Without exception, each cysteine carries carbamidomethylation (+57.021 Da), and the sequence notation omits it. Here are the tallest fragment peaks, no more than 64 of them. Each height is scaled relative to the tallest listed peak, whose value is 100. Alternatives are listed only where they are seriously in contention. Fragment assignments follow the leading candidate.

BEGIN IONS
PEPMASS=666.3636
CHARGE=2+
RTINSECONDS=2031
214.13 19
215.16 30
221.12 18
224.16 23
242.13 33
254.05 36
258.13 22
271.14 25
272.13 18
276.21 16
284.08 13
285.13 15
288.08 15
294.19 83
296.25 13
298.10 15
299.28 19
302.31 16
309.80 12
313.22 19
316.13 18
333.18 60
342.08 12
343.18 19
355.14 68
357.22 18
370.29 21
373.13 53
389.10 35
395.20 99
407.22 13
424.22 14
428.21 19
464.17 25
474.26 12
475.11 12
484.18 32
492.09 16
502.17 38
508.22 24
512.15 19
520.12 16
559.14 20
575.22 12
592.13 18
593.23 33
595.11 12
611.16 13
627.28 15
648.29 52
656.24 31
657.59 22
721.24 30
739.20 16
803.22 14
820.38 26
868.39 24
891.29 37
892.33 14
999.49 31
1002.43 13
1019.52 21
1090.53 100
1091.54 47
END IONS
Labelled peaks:
  333.18 y2
  464.17 y3
  593.23 y4
  721.24 y5
  820.38 y6
  891.29 y7
  1019.52 y8
  1090.53 y9
  242.13 b2
  313.22 b3
  512.15 b5
  868.39 b8
  999.49 b9
  316.13 y2-NH3
  575.22 y4-H2O
  1002.43 y8-NH3
  224.16 b2-H2O
  296.25 b3-NH3
  424.22 b4-NH3
  214.13 a2
  285.13 a3
  657.59 parent-H2O++
  892.33 y7 iso1
  1091.54 y9 iso1
Candidates, best first:
#1 KIAQAVQEMWK | 0.50
#2 KLAQAVQEMWK | 0.50
The sequence fits with Ile and with Leu.
Neutral mass: 1330.713 Da

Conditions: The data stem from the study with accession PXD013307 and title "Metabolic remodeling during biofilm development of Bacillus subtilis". Sample: Bacillus subtilis subsp. subtilis NCIB 3610 = ATCC 6051 = DSM 10. Recorded for this sample: strain: NCIB 3610; material: pellicle biofilm cells; time: 28 h. The digestion used trypsin. How were the ions fragmented? By HCD. Low-resolution MS/MS; allow 0.5 m/z on fragment masses.